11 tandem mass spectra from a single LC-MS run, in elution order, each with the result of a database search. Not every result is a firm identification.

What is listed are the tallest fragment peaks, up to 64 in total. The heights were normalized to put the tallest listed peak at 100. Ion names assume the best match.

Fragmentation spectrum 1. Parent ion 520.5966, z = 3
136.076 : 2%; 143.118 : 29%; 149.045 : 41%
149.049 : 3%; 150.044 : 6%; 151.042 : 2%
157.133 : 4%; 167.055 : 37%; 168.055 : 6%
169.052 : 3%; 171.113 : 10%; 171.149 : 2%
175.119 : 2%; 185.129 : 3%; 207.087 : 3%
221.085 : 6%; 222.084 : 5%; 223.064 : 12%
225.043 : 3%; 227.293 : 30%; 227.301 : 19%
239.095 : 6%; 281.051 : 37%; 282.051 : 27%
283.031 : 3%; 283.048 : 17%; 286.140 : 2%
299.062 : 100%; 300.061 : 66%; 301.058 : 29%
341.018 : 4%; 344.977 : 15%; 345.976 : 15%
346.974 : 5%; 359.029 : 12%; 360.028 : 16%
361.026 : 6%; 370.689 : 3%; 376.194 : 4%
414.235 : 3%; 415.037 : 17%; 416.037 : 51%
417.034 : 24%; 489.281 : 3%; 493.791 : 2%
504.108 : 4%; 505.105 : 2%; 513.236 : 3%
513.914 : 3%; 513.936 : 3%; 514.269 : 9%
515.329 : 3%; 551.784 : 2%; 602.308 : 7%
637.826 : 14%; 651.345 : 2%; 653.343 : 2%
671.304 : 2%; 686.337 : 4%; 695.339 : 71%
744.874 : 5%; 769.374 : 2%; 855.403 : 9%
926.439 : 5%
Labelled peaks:
143.118	a2+
171.113	b2+
175.119	y1+
286.140	b3+
376.194	y3+
489.281	y4+
551.784	y9++
602.308	y10++
637.826	y11++
686.337	y12-H2O++
695.339	y12++
744.874	y13++
Call: AVDATREAQELNSR
Confidence in the match: firm
Elemental formula: C62H106N22O25
Taxon: Homo sapiens

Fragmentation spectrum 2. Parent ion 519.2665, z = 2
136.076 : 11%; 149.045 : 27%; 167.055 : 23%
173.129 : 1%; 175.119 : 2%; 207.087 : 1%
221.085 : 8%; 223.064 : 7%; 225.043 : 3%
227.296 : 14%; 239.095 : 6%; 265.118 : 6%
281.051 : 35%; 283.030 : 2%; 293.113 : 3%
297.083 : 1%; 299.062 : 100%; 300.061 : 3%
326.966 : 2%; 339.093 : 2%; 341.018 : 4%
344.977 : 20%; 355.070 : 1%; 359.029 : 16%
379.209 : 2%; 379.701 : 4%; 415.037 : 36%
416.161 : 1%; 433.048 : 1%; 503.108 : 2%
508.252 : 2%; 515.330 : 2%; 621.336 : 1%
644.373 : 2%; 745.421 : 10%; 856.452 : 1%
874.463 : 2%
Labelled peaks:
136.076	Imm-Y
175.119	y1+
265.118	a2+
293.113	b2+
515.330	y4+
644.373	y5+
745.421	y6+
856.452	y7-H2O+
874.463	y7+
Call: YETELNLR
Confidence in the match: good
Elemental formula: C45H72N12O16
Taxon: Homo sapiens

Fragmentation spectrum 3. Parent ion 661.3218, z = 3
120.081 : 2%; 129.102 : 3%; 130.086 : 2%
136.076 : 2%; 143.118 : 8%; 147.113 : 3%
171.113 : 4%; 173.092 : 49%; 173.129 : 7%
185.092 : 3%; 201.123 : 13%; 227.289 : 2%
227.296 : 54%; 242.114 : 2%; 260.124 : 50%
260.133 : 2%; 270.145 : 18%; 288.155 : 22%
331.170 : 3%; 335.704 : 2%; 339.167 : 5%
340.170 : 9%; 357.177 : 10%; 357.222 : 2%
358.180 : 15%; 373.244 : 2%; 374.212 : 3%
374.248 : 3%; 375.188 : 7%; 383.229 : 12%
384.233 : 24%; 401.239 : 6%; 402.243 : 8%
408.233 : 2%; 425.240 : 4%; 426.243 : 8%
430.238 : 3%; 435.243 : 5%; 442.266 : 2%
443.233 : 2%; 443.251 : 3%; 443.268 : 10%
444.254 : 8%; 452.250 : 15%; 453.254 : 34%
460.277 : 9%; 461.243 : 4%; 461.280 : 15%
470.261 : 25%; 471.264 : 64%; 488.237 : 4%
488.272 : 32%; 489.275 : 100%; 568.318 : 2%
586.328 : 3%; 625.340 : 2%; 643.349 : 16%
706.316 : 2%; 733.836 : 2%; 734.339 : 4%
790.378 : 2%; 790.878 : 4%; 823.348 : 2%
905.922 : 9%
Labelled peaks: -
Call: unassigned

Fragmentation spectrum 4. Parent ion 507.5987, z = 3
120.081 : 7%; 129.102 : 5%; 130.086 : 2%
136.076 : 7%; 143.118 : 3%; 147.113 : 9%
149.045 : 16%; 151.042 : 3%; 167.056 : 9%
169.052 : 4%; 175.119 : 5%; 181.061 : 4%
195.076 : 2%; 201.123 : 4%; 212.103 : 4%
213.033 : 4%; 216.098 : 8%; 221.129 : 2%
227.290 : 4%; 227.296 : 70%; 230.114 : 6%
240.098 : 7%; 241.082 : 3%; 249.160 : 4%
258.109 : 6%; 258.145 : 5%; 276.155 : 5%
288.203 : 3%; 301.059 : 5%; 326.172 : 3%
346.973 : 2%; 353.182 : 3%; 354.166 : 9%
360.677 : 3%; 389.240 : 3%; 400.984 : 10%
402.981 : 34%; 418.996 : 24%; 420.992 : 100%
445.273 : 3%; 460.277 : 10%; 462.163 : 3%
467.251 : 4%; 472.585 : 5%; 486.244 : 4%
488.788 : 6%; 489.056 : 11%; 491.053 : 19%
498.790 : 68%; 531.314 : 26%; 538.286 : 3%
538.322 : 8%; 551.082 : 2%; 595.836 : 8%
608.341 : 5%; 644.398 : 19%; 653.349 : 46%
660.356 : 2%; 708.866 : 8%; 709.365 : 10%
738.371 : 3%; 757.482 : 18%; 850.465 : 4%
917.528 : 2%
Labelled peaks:
120.081	Imm-F
175.119	y1+
216.098	b2+
288.203	y2+
445.273	y7++
488.788	y8++
538.322	y9++
595.836	y10++
653.349	y11++
708.866	y12-NH3++
709.365	y12-NH3++ isotope
Call: SQDDVSRFAQVIR
Confidence in the match: good
Elemental formula: C64H105N21O22
Taxon: Homo sapiens
Another precursor seems to contribute: QEILAALEK [z=2] - y1+ 147.113, b2+ 258.109, y2+ 276.155, y3+ 389.240, y4+ 460.277, y5+ 531.314, y6+ 644.398, y7+ 757.482

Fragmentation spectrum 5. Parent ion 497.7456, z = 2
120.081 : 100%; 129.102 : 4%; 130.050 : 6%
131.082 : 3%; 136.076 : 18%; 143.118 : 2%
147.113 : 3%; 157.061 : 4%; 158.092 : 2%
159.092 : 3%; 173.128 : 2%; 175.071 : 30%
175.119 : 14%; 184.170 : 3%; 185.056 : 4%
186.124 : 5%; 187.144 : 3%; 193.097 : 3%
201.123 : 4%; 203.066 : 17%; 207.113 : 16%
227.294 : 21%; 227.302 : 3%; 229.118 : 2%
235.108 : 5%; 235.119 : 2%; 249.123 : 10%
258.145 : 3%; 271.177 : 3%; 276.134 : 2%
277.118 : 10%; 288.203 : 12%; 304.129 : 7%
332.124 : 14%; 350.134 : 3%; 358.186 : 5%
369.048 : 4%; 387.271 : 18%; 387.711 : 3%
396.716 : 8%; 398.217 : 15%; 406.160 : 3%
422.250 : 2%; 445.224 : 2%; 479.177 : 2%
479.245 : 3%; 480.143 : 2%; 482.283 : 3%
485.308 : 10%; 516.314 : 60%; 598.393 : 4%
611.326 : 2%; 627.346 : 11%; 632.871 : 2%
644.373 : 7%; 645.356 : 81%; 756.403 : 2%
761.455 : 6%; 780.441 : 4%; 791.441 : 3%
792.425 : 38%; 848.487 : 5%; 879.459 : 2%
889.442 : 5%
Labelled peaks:
136.076	Imm-Y
158.092	y1-NH3+
175.119	y1+
332.124	b3-H2O+
350.134	b3+
387.271	y3+
479.177	b4+
516.314	y4+
627.346	y5-H2O+
645.356	y5+
879.459	y7+
Call: DAYEEIVR
Confidence in the match: good
Next best: DAYEEVIR, speculative
These differ by one swap of neighbours.
Elemental formula: C43H67N11O16
Taxon: Homo sapiens
Another precursor seems to contribute: FSYLPIQK [z=2] - y1+ 147.113, b2+ 235.108, y4+ 485.308, y5+ 598.393, y6+ 761.455, y7+ 848.487

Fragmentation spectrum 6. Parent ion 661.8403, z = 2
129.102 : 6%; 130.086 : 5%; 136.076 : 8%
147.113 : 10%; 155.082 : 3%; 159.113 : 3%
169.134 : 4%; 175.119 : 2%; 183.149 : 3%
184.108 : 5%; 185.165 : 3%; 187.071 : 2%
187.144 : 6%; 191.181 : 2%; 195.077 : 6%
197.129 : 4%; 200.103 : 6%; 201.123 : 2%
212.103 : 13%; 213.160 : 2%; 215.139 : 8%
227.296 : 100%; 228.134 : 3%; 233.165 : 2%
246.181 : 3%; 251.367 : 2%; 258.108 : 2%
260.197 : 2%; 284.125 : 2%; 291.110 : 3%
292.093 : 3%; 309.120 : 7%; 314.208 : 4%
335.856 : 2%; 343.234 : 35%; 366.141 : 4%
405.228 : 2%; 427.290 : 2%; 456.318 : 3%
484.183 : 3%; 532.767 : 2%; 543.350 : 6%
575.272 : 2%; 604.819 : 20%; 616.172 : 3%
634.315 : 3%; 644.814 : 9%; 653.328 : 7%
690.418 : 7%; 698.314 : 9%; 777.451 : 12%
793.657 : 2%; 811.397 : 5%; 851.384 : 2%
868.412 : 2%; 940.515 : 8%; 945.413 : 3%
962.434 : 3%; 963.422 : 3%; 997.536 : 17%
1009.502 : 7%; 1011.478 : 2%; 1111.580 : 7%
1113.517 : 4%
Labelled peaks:
129.102	y1-H2O+
130.086	y1-NH3+
136.076	Imm-Y
147.113	y1+
169.134	internal PV-CO
184.108	a2+
195.077	b2-NH3+
197.129	internal PV
201.123	internal SI
212.103	b2+
246.181	y2+
309.120	b3-NH3+
343.234	y3+
366.141	b4-NH3+
456.318	y4+
543.350	y5+
604.819	y11++
653.328	parent-NH3++
690.418	y6+
777.451	y7+
940.515	y8+
962.434	b9-H2O+
963.422	b9-NH3+
997.536	y9+
1111.580	y10+
Call: NPNGYSFSIPVK
Confidence in the match: firm
Elemental formula: C61H91N15O18
Taxon: Homo sapiens

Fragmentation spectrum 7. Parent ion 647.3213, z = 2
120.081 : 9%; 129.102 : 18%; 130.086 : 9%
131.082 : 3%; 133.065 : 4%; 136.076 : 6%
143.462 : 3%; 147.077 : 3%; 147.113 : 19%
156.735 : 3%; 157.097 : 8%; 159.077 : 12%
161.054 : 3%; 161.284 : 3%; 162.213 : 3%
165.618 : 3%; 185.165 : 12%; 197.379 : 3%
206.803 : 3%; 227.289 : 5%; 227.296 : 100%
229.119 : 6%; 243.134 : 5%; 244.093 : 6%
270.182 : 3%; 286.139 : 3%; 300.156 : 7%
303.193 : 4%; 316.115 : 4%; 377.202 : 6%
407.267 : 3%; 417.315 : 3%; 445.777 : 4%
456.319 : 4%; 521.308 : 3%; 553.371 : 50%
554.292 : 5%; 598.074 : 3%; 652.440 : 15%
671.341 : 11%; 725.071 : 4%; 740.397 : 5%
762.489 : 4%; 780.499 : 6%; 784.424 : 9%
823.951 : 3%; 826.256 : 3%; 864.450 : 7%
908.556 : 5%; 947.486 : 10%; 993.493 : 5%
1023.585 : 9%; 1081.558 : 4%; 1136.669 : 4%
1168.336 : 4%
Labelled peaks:
120.081	Imm-F
129.102	y1-H2O+
130.086	y1-NH3+
131.082	a2+
136.076	Imm-Y
147.113	y1+
159.077	b2+
377.202	y3+
671.341	y5+
784.424	y6+
947.486	y7+
Call: TGSTYIFFTEK
Confidence in the match: firm
Elemental formula: C61H88N12O19
Taxon: Homo sapiens
Another precursor seems to contribute: GVLDQQVPPLVK [z=2] - b2+ 157.097, b3+ 270.182, y4+ 456.319, y5+ 553.371, y6+ 652.440, b7+ 740.397, y7+ 780.499, y8+ 908.556, y9+ 1023.585, y10+ 1136.669

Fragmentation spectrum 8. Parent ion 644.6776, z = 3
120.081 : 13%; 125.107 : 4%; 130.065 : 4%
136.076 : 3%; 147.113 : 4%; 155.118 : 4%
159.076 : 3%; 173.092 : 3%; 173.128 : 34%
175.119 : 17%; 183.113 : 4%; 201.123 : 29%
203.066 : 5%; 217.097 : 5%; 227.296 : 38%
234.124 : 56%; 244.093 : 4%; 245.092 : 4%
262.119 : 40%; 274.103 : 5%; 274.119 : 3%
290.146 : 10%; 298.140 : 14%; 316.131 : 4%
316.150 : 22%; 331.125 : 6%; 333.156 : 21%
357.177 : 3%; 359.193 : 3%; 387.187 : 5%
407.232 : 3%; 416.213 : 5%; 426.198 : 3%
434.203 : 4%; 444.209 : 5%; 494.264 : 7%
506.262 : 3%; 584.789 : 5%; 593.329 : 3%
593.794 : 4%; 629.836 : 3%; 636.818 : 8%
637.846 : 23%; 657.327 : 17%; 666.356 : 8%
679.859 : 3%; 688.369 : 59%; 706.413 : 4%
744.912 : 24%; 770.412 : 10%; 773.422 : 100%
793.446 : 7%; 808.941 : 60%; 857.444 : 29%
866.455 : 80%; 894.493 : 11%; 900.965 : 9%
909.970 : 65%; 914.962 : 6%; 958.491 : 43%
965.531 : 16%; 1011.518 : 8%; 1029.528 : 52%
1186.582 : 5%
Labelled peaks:
120.081	Imm-F
173.128	a2+
175.119	y1+
183.113	b2-H2O+
201.123	b2+
203.066	internal SD
244.093	internal DAG
274.103	internal SDA
290.146	y2+
298.140	b3-H2O+
316.150	b3+
331.125	internal SDAG
357.177	internal DAGI
359.193	a4+
387.187	b4+
416.213	a5+
426.198	b5-H2O+
444.209	b5+
637.846	y10++
679.859	y11-NH3++
688.369	y11++
744.912	y12++
773.422	y13++
808.941	y14++
857.444	y15-H2O++
866.455	y15++
900.965	y16-H2O++
909.970	y16++
Call: LSDAGITPLFLTRQEDR
Confidence in the match: firm
Elemental formula: C84H138N24O28
Taxon: Homo sapiens

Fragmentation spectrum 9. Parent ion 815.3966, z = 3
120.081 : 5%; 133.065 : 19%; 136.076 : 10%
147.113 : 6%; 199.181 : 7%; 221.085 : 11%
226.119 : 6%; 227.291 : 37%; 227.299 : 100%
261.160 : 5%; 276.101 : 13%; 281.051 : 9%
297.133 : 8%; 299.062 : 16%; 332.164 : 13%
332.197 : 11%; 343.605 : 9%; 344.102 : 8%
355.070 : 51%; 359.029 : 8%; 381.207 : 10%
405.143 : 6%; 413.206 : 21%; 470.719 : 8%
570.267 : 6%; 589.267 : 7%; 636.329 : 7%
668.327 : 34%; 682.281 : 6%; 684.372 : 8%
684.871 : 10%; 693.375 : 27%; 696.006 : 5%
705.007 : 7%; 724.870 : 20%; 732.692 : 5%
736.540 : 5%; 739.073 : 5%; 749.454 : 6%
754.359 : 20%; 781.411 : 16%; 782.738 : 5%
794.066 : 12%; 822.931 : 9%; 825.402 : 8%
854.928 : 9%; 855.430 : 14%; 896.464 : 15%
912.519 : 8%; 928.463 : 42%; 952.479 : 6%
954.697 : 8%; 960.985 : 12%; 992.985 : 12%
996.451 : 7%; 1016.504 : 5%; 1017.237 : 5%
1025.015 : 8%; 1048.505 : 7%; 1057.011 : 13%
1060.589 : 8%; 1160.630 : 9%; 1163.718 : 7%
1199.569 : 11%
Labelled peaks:
120.081	Imm-F
332.164	b3+
405.143	internal M[Oxidation]QE
570.267	y10++
589.267	b5+
668.327	y12++
705.007	y18+++
724.870	y13++
781.411	y14++
794.066	parent-CH4SO+++
822.931	y15-CH4SO++
854.928	y15++
855.430	y15++ isotope
896.464	y16-CH4SO++
928.463	y16++
960.985	y17-CH4SO++
992.985	y17++
996.451	b8+
1025.015	y18-CH4SO++
1048.505	y18-NH3++
1057.011	y18++
Call: LAM[Oxidation]QEFM[Oxidation]ILPVGAESFRDAMR
Confidence in the match: good
Elemental formula: C106H170N28O32S3
Taxon: Homo sapiens

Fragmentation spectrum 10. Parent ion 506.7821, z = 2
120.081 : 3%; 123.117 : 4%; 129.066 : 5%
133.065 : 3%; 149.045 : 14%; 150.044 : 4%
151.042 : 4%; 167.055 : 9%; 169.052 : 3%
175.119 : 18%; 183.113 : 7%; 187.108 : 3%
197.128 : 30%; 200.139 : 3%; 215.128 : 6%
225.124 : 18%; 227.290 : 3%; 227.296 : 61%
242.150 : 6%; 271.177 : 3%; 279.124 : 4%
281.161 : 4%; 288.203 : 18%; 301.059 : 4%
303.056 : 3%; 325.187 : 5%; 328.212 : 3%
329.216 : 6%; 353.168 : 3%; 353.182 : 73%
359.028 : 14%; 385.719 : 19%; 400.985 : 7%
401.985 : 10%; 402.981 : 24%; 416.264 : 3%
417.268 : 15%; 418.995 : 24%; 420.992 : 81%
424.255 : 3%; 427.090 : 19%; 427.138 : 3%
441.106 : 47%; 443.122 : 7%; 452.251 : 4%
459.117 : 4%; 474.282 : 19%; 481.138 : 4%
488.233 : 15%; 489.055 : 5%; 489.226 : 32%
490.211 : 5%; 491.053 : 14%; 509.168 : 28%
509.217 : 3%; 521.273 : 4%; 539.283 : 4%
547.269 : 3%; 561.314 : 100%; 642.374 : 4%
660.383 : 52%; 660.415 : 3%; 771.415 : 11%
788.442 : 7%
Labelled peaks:
175.119	y1+
187.108	internal VS
197.128	a2+
225.124	b2+
242.150	internal IQ
271.177	y2-NH3+
281.161	y4++
288.203	y2+
325.187	a3+
353.182	b3+
385.719	y6-H2O++
424.255	a4+
452.251	b4+
474.282	y3+
521.273	b5-H2O+
539.283	b5+
561.314	y4+
642.374	y5-H2O+
660.383	y5+
771.415	y6-NH3+
788.442	y6+
Call: [Gln->pyro-Glu]-QIQVSWLR
Confidence in the match: firm
Elemental formula: C47H73N13O12
Taxon: Homo sapiens

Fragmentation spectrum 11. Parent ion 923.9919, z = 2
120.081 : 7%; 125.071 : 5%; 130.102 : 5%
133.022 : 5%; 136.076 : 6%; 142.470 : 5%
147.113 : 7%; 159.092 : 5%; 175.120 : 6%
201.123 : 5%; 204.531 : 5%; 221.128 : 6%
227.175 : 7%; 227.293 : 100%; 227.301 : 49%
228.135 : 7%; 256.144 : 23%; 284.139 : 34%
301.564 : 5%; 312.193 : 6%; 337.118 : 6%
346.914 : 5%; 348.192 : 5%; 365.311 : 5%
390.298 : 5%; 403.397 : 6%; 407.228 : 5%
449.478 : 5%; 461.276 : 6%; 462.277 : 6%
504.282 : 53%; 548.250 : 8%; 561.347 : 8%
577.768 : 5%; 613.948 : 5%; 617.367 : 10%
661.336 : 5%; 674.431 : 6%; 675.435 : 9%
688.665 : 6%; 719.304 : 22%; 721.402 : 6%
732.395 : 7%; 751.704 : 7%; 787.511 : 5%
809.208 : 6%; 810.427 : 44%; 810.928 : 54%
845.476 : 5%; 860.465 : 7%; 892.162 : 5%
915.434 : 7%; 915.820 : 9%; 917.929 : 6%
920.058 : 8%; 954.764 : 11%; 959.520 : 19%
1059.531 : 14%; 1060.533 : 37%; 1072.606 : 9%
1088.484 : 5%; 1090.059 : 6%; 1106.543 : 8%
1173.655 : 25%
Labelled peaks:
136.076	Imm-Y
147.113	y1+
159.092	Imm-W
228.135	b3+
407.228	y3+
504.282	y4+
548.250	internal PWYT
617.367	y5+
661.336	internal PWYTI
732.395	y6+
810.427	y13++
810.928	y13++ isotope
845.476	y7+
959.520	y8+
1072.606	y9+
1173.655	y10+
Call: GAVPWYTINLDLPPYK
Confidence in the match: firm
Elemental formula: C90H131N19O23
Taxon: Homo sapiens

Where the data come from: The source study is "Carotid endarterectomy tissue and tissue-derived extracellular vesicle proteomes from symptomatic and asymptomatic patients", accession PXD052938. The sample comes from Homo sapiens. The protease here was trypsin. For these measurements the instrument was Orbitrap Exploris 480 and fragmentation was done by HCD.